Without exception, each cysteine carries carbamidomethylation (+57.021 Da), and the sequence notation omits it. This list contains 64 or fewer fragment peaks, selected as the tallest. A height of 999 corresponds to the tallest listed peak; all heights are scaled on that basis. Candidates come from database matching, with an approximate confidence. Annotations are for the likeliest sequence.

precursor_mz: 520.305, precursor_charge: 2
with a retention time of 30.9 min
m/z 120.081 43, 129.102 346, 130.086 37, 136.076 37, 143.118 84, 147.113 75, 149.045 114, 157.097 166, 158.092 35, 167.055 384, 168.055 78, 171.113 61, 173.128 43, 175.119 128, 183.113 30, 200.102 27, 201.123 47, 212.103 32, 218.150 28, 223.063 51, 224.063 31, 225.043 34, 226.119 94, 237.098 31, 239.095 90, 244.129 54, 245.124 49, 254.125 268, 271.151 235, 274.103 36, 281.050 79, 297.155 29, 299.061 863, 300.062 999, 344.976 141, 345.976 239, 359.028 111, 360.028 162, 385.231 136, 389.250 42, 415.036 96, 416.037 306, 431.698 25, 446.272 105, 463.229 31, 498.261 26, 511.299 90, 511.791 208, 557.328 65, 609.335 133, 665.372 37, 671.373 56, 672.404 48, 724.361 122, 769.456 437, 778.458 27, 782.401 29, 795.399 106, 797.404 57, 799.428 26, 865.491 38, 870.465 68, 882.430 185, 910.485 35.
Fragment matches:
- y7, 769.456
- b2-NH3, 254.125
- b2, 271.151
- precursor-NH3 2+, 511.791
- y7 2+, 385.231
- y1, 175.119
- precursor-H2O 2+, 511.299
- y2-NH3, 245.124
- y6, 672.404
- b8, 865.491
- b6, 665.372
- y1-NH3, 158.092
- b7, 778.458
Proposed peptide: NRPPLSISR, very strong
Theoretical neutral mass: 1038.5934 Da; Cleavages seen: 5 of 8; Organism: Phaffia rhodozyma; Termini: one end was not made by the enzyme

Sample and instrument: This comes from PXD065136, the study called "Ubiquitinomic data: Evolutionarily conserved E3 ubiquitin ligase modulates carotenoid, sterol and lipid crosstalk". Origin (species): Phaffia rhodozyma. Conditions of this sample: strain: CBS 6938; material: cells; time: 12 h culture; extract: K-ε-GG ubiquitin remnant peptide enrichment. For digestion, trypsin was used. For these measurements the instrument was Q Exactive HF-X and fragmentation was done by HCD.